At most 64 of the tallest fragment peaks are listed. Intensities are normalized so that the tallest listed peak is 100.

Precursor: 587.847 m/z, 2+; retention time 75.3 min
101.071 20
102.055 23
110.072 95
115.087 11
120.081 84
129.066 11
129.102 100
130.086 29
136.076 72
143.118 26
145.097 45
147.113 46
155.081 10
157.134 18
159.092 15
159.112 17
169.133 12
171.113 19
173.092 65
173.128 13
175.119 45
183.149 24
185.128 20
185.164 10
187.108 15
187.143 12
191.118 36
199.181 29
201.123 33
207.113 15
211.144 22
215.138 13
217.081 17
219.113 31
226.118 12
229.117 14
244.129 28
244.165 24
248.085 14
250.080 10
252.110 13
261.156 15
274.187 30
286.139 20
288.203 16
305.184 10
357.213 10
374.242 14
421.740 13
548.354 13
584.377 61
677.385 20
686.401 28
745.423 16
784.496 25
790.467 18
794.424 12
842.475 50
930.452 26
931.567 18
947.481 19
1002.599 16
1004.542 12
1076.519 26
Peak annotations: 120.081 [F immonium]; 129.102 [y1-H2O]; 130.086 [y1-NH3]; 145.097 [a2]; 147.113 [y1]; 155.081 [b2-H2O]; 173.092 [b2]; 226.118 [b3-H2O]; 244.129 [b3]; 261.156 [y2]; 357.213 [y3-NH3]; 374.242 [y3]; 584.377 [y5]; 784.496 [y7]; 931.567 [y8]; 1002.599 [y9]
Possible identities:
#1 TAAFSLPLLNK (99%)
Chemical formula: C55H91N13O15; Theoretical neutral mass: 1173.6758 Da; Bonds covered: 7 of 10; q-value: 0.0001; Observed mass: 1173.679 Da; Residues whose order the peaks leave open: T1-A2, S5-L6, P7-L8

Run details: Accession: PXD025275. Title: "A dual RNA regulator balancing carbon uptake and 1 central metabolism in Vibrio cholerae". The sample was taken from Vibrio cholerae O1 biovar El Tor str. N16961. Anti-FLAG co-immunoprecipitation from mid-log LB cultures; SP3 cleanup, reduction, alkylation, trypsin digestion; nanoLC on Acclaim PepMap C18 (50 cm) coupled to Q Exactive Plus; Proteome Discoverer SequestHT search. Sample details: material: cell lysate immunoprecipitate; genotype: wild type with empty vector control; treatment: anti-FLAG pull-down; medium: LB; time: mid-log phase. The proteins had been digested by trypsin. The measurements used Q Exactive Plus as the mass spectrometer and HCD for fragmentation.